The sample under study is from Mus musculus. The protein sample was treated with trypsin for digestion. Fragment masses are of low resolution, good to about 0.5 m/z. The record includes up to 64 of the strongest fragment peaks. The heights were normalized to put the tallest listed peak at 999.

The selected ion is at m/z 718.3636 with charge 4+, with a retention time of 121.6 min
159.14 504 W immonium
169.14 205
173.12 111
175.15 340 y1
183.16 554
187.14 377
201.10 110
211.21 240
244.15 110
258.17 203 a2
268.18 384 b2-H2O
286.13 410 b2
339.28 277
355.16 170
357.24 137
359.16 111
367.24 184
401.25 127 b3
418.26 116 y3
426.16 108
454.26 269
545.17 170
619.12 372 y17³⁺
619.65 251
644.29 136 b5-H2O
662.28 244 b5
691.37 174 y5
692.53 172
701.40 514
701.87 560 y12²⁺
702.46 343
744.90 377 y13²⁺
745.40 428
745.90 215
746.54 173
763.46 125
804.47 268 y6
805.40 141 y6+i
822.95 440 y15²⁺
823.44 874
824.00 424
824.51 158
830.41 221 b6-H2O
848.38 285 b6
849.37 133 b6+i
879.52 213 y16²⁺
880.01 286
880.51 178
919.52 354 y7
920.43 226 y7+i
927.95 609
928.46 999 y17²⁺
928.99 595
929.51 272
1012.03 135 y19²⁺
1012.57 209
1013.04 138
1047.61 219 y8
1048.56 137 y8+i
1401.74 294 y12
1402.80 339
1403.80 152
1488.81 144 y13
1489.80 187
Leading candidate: VWDC(+57.02)TWPAPLGVSPGTVKDIC(+57.02)IKDR
P(correct): 99%
Alternative assignments: none close
Modifications: carbamidomethylation on C4 and carbamidomethylation on C21
Molecular formula: C128H200N34O37S2
Calculated monoisotopic mass: 2869.4255 Da
Precursor mass error: -0.1 ppm
Bond coverage: 15 of 24
Organism: Mus musculus
Neutral mass: 2869.425 Da
Order taken from the database: V1-W2, C4-T5, P7-A8, G11-V12, P14-V17, C21-I22, K23-D24